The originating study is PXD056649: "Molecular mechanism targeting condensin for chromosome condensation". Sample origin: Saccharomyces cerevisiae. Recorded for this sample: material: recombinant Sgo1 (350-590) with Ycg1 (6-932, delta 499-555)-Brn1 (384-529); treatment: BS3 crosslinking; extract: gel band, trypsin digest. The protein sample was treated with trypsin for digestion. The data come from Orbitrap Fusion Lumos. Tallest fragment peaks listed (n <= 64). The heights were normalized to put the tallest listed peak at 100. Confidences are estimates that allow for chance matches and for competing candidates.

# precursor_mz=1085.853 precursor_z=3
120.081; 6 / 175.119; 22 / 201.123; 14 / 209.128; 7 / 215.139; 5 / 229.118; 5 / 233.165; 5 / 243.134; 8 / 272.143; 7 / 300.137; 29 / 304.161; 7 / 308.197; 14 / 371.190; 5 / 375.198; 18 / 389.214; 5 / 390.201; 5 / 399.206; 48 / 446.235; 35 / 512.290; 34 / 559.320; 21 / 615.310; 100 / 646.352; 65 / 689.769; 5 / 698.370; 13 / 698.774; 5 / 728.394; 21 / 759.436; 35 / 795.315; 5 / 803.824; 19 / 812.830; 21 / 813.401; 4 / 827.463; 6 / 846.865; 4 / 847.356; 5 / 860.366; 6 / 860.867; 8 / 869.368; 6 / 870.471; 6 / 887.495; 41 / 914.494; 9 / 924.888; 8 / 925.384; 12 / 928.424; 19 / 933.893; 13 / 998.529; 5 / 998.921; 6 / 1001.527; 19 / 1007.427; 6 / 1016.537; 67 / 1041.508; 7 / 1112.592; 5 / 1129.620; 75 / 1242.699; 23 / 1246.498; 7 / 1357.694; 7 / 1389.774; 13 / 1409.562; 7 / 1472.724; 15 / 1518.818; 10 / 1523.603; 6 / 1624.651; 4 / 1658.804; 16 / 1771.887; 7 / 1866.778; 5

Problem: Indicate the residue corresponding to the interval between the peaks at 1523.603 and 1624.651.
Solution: They sit 101.048 apart, and that matches threonine (T) (residue mass 101.048).

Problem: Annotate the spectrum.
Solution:
y1+ +R	175.119
y2+ +E	304.161
y3+ +A	375.198
y4+ +A	446.235
y5+ +I	559.320
y6+ +S	646.352
y7+ +L	759.436
y8+ +Q	887.495
y9+ +E	1016.537
y10+ +I	1129.620
y11+ +I	1242.699
y12+ +F	1389.774
y13+ +E	1518.818
b2+ +DI	229.118
b11+	1246.498
b12+ +Y	1409.562
b13+ +N	1523.603
b14+ +T	1624.651
b14++	812.830
b15++ +L	869.368
b16+ +E	1866.778
b16++	933.893
b17++ +F	1007.427
y8-NH3+	870.471
y9-H2O+	998.529
y10-NH3+	1112.592
b14-H2O++	803.824
b15-H2O++	860.366
b16-H2O++	924.888
b16-NH3++	925.384
b17-NH3++	998.921
a2+	201.123
internal-TL	215.139
internal-LE	243.134
internal-IEQ	371.190
internal-LEF	390.201
immonium F	120.081
b15-H2O++ iso1	860.867

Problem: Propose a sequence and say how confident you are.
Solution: DISNDSQSHFDYNTLEFIIEQLSIAAER [99%]